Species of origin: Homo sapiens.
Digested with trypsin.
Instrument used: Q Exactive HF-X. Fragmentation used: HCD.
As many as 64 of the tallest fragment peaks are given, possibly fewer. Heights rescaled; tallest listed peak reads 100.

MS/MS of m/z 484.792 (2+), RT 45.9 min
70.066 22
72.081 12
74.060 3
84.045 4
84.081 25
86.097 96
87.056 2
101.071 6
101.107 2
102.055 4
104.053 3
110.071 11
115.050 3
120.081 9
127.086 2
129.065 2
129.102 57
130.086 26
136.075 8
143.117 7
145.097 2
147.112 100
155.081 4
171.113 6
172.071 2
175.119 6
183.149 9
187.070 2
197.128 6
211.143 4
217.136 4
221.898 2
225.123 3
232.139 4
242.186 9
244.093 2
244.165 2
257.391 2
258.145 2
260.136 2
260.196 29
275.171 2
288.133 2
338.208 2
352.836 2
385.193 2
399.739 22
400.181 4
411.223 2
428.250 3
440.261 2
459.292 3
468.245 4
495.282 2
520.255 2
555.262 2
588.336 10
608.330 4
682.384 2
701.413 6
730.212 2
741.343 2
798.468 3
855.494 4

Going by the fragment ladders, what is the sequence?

The neutral mass calculated from the precursor m/z 484.792 and charge 2+ is 967.569 Da.

y series, C-terminal end first, starting from the mass of water plus a proton (19.018):
y1 147.112: +128.094 = K
y2 275.171: +128.059 = Q
y4 459.292: +184.121 = maybe A + L/I; order not shown
y5 588.336: +129.044 = E
y6 701.413: +113.077 = L/I
y7 798.468: +97.055 = P
y8 855.494: +57.026 = G
Last y ion to whole peptide (MH+): 113.08 = L/I

These steps get as far as LGPLE(184.121 Da)QK, leaving the gaps open. L stands for leucine or isoleucine, which have the same mass.

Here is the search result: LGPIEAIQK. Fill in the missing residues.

The gap of 184.121 is AI, calculated 184.121.
Calculated mass 967.570 Da; observed 967.569 Da.

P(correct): 0.99
Peaks accounted for:
70.066	immonium P
84.045	immonium E-H2O
84.081	immonium K-NH3
86.097	immonium L/I
101.071	immonium Q
101.107	immonium K
102.055	immonium E
127.086	int GP-CO
129.102	y1-H2O
130.086	y1-NH3
143.117	a2
147.112	y1
155.081	int GP
171.113	b2
183.149	int PI-CO
211.143	int PI
258.145	y2-NH3
275.171	y2
399.739	y7(2+)
411.223	int PIEA
428.250	y8(2+)
459.292	y4
588.336	y5
701.413	y6
798.468	y7
855.494	y8